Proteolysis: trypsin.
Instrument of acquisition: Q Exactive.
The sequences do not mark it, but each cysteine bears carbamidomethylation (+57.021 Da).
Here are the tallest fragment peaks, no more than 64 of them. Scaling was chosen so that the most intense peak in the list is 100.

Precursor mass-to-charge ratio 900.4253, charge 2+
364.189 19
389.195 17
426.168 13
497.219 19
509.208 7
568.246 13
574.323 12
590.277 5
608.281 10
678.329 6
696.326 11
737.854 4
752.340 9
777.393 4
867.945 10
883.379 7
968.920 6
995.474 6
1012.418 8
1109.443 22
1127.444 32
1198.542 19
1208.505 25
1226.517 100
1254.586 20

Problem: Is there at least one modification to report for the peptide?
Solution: Negative.

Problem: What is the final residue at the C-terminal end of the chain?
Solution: Phenylalanine, F.

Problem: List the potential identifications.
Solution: EHNGAVSGMEDVPITPF
Estimated confidence: near certain

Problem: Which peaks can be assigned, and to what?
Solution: y3 at 364.189; b5 at 509.208; y5 at 574.323; b6-18 at 590.277; b6 at 608.281; b8 at 752.340; b9 at 883.379; b10 at 1012.418; b11-18 at 1109.443; b11 at 1127.444; b12-18 at 1208.505; b12 at 1226.517

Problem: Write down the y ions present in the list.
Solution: y3 and y5.

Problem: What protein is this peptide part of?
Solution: Fructokinase-like 2, chloroplastic (FLN2, F4I0K2), residues 471 to 487 (shared; other genes: 3).

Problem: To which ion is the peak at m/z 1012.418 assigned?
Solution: The ion b10 gives the peak at m/z 1012.418; it corresponds to the first 10 residues (EHNGAVSGME), charge 1+.

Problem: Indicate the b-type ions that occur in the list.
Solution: b5, b6, b8, b9, b10, b11 and b12.